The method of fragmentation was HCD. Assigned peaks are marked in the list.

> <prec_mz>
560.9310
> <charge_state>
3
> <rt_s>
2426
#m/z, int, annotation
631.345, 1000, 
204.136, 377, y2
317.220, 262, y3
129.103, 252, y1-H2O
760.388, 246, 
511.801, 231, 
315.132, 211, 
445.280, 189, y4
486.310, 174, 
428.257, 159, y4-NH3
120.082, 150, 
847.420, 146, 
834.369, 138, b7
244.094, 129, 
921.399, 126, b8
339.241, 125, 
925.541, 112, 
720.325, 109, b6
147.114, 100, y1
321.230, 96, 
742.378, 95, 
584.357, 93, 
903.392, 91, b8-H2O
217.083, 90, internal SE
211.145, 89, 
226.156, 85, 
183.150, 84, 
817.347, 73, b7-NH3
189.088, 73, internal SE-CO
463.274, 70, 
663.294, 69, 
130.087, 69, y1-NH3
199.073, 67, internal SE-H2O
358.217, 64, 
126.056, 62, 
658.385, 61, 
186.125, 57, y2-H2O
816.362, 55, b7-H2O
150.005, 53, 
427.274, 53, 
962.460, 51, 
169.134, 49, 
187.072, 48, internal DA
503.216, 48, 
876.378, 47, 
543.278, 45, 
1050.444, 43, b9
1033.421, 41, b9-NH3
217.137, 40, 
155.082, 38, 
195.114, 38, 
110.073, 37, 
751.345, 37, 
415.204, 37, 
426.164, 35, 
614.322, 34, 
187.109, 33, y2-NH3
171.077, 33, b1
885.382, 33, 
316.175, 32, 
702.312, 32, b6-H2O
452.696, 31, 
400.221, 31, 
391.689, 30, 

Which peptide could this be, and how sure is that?
(ac)-QLYDASNSEWQLGK
Chance of being right: 90%

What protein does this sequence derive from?
Unconventional myosin-X (MYO10, Q9HD67), residues 708 to 721.